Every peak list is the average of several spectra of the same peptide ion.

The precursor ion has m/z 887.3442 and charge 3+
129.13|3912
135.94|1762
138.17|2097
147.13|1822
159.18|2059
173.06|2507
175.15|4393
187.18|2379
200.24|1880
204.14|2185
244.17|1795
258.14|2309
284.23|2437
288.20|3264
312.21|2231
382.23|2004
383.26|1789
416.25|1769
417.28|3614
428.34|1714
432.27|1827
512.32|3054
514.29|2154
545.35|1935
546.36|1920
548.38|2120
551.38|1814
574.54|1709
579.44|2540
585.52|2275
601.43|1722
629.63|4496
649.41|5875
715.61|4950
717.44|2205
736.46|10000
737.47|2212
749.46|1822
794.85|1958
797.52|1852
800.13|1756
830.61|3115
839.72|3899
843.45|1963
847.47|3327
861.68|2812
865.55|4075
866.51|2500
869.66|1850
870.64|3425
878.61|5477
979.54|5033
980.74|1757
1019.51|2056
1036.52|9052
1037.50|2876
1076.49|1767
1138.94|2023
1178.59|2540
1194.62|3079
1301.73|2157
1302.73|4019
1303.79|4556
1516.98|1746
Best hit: DGEDDFMHEM[Oxidation]AGDGTGNESTMEIR
Estimated probability: 75%
Other candidates: DGEDDFM[Oxidation]HEMAGDGTGNESTMEIR - 25%
Annotation (first sequence):
y1 +R: 175.15
y2 +I: 288.20
y3 +E: 417.28
y4 +M: 548.38
y5 +T: 649.41
y6 +S: 736.46
y7 +E: 865.55
y8 +N: 979.54
y9 +G: 1036.52
y11 +GT: 1194.62
b2 +DG: 173.06
b9: 1076.49
y7-H2O: 847.47
y9-NH3: 1019.51
b3-H2O: 284.23
b5-H2O: 514.29
y6 M+1: 737.47
y7 M+1: 866.51
y9 M+1: 1037.50

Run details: The sample derives from Zea mays. The fragments were produced by HCD. Fragment m/z values are accurate only to about 0.5.